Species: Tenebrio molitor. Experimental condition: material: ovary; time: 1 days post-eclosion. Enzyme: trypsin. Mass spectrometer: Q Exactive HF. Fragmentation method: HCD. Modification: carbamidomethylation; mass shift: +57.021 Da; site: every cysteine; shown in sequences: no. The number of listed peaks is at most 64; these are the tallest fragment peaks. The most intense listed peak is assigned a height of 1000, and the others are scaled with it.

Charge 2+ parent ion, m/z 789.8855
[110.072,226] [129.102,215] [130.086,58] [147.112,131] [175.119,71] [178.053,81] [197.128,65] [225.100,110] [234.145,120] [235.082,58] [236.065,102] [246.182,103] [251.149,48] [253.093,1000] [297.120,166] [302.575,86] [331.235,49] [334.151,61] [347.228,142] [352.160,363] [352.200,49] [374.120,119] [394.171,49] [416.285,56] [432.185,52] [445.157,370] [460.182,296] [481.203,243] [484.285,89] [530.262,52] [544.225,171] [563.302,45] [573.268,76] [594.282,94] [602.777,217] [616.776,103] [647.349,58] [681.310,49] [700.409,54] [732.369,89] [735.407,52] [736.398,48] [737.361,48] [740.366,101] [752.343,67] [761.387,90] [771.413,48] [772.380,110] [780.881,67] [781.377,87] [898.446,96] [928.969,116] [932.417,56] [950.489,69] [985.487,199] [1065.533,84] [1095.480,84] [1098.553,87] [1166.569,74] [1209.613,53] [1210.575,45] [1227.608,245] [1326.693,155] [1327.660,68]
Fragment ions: 110.072 immonium H, 129.102 y1-H2O, 130.086 y1-NH3, 147.112 y1, 225.100 a2, 234.145 y2, 235.082 b2-H2O, 251.149 HL internal, 253.093 b2, 334.151 b3-H2O, 347.228 y3, 352.160 b3, 481.203 b4, 484.285 y4, 594.282 b5, 616.776 b10++, 647.349 y5, 681.310 b6, 732.369 y12++, 761.387 y6, 780.881 prec-H2O++, 781.377 prec-NH3++, 898.446 y7, 932.417 b8, 985.487 y8, 1095.480 b9, 1098.553 y9, 1209.613 y10-H2O, 1210.575 y10-NH3, 1227.608 y10, 1326.693 y11
Candidate sequences:
#1 DHVEISHNYHLSK: almost certain
Monoisotopic mass: 1577.7587 Da | Matched intensity: 58% | Backbone bonds with an ion: 12 of 12 | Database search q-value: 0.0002 | Protein match: Hexamerin 2 (A0A288EPS5) | Protein positions: 47-59 | Observed mass: 1577.756 Da